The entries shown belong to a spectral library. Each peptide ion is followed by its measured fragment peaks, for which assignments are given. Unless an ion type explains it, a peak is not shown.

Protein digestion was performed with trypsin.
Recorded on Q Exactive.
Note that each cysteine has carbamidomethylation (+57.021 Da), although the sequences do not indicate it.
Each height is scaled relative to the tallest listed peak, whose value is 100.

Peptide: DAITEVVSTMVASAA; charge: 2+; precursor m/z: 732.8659
159.0762:100% [a2+]
161.0920:47% [y2+]
187.0719:48% [b2+]
215.1390:21% [IT internal]
231.0967:16% [TE internal]
248.1236:14% [y3+]
272.1613:15% [a3+]
300.1556:80% [b3+]
319.1656:15% [y4+]
330.1671:22% [TEV internal]
383.1935:16% [b4-H2O+]
401.1993:24% [b4+]
512.2354:25% [b5-H2O+]
530.2415:20% [b5+]
629.3116:81% [b6+]
728.3851:27% [b7+]
898.4504:25% [b9-H2O+]
Posterior probability: 0.99

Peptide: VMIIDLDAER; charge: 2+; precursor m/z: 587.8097
173.0910:5% [AE-CO internal]
175.1186:42% [y1+]
199.1798:29% [II-CO internal]
201.0869:22% [AE internal]
203.1210:94% [a2+]
217.1364:10% [MI-CO internal]
227.1755:7% [II internal]
231.1152:99% [b2+]
245.1306:6% [MI internal]
344.1971:7% [b3+]
375.1992:45% [y3+]
490.2263:11% [y4+]
603.3050:72% [y5+]
718.3385:83% [y6+]
831.4183:100% [y7+]
944.5034:95% [y8+]
Posterior probability: 0.99

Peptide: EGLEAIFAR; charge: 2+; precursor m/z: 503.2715
169.0602:20% [b2-H2O+]
175.1188:42% [y1+]
187.0706:17% [b2+]
282.1436:26% [b3-H2O+]
393.2226:41% [y3+]
506.3078:39% [y4+]
577.3439:91% [y5+]
706.3881:100% [y6+]
Posterior probability: 0.99

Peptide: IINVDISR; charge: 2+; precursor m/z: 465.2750
175.1193:13% [y1+]
199.1805:61% [a2+]
227.1756:8% [b2+]
329.1460:9% [NVD internal]
375.2353:35% [y3+]
490.2593:29% [y4+]
589.3297:13% [y5+]
703.3709:100% [y6+]
816.4535:13% [y7+]
Posterior probability: 0.99